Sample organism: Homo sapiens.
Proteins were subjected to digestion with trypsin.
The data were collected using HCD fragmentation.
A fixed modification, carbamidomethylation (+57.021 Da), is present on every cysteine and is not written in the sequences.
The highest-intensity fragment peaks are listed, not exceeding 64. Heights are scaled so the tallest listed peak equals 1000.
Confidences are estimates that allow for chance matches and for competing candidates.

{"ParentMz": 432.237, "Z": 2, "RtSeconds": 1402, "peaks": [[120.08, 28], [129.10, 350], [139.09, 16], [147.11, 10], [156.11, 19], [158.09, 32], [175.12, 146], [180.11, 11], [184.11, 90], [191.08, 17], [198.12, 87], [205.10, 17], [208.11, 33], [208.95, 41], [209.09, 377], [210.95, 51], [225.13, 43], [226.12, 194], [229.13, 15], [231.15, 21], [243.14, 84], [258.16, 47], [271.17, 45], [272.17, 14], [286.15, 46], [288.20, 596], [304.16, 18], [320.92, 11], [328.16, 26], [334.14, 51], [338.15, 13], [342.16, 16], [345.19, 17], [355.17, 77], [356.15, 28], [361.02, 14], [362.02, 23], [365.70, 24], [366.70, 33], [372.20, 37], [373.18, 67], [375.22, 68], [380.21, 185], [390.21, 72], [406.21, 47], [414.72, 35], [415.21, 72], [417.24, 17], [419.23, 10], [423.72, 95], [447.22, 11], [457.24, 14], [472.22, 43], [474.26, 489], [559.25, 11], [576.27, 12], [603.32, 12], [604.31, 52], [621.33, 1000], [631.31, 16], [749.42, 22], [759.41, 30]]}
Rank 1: NKFGEIR (0.99)
Explained intensity: 63% | Protein match: Carbohydrate sulfotransferase 14 (CHST14, Q8NCH0) | Protein's organism: Homo sapiens | Neutral mass: 862.459 Da | Residues the ladder does not order: none
Fragment annotation: [(175.12, "y1"), (288.20, "y2"), (417.24, "y3"), (474.26, "y4"), (621.33, "y5"), (749.42, "y6"), (375.22, "y6++"), (243.14, "b2"), (390.21, "b3"), (576.27, "b5"), (158.09, "y1-NH3"), (271.17, "y2-NH3"), (457.24, "y4-NH3"), (603.32, "y5-H2O"), (604.31, "y5-NH3"), (366.70, "y6-NH3++"), (225.13, "b2-H2O"), (226.12, "b2-NH3"), (372.20, "b3-H2O"), (373.18, "b3-NH3"), (559.25, "b5-NH3"), (423.72, "precursor-NH3++"), (205.10, "int(FG)"), (334.14, "int(FGE)"), (447.22, "int(FGEI)"), (120.08, "imm F")]